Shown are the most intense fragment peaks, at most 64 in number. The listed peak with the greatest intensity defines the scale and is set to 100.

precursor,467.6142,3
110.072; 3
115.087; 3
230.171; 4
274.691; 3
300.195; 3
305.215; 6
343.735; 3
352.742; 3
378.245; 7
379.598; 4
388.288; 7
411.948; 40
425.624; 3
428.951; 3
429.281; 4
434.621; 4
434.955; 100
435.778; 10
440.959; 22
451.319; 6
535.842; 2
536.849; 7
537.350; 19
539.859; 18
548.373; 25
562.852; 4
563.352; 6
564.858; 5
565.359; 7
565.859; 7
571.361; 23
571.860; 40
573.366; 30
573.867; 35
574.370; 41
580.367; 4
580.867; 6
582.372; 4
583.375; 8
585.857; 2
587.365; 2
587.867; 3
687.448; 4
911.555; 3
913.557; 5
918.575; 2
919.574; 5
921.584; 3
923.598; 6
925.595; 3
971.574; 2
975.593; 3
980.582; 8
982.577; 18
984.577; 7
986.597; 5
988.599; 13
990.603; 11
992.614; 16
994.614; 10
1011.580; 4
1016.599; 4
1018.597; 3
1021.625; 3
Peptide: (ac)-MPALLERPK(tmtpro)
Confidence in the match: 90%
Calculated mass: 1399.8182 Da | Mass error: +1.8 ppm | Explained intensity: 8% | Bond coverage: 4 of 8 | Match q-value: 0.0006 | Source protein: G protein pathway suppressor 2 (GPS2, Q13227) | Position in protein: 1-9 | Residues whose order the peaks leave open: M1-P2, A3-E6
Peak assignments:
451.319	y1
548.373	y2
274.691	y2(2+)
352.742	y3(2+)
565.859	y7(2+)
687.448	y3-NH3
305.215	cleaved tag

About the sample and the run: The sample was obtained from Homo sapiens. Sample details: strain: HEC-50B; material: cells; time: 12 days culture; extract: phosphopeptides (Fe-NTA enrichment); mixed conditions: wild type and MAPK14 knockout, 2D monolayer and 3D spheroid; fraction: 3. For digestion, trypsin was used. Data were collected with HCD fragmentation on Orbitrap Exploris 480.